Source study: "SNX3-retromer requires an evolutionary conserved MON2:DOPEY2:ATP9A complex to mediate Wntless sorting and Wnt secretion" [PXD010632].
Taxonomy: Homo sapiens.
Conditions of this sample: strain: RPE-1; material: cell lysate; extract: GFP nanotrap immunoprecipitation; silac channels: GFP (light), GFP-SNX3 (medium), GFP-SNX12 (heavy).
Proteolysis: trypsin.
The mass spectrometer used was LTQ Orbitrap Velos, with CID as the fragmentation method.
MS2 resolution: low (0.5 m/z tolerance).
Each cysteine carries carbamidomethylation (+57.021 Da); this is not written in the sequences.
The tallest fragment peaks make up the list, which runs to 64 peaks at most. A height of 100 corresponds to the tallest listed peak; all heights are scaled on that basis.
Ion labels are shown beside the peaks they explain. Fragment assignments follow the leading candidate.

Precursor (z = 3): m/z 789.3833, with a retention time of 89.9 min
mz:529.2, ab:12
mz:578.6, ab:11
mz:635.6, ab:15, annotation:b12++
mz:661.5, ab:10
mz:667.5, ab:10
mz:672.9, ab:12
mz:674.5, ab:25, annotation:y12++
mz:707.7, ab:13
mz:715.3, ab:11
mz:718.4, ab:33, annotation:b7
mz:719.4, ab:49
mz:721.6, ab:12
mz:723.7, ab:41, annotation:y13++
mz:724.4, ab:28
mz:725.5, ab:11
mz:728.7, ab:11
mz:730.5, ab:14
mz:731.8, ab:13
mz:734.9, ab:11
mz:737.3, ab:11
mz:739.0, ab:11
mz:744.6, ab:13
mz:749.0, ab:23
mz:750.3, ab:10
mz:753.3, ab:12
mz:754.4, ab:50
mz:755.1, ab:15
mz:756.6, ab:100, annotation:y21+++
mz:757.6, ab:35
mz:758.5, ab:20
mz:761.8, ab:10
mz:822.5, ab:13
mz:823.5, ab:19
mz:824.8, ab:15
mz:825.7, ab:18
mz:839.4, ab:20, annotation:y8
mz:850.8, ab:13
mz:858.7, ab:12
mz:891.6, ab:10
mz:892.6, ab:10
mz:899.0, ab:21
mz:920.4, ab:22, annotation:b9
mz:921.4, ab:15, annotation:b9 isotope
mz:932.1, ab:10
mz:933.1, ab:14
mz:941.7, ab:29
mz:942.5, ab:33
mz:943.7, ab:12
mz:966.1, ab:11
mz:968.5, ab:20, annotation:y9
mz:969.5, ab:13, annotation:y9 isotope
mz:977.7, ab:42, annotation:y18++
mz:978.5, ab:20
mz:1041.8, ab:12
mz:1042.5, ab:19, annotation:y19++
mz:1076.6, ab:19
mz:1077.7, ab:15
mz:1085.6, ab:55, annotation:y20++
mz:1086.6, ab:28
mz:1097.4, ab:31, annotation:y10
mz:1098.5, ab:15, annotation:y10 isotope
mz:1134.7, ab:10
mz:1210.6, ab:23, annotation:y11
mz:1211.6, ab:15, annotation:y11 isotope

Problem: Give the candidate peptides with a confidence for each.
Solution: {"VPSEASFSDVHLEEGESNSLTK[Label:2H(4)]": "99%"}

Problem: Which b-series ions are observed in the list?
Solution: b7, b9 and b12.

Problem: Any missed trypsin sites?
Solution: Count: 0.

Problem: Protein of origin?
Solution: Conserved oligomeric Golgi complex subunit 3 (COG3, Q96JB2), residues 509 to 530.

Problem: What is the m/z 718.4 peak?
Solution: The ion b7 gives the peak at m/z 718.4; it corresponds to the first 7 residues (VPSEASF), charge 1+.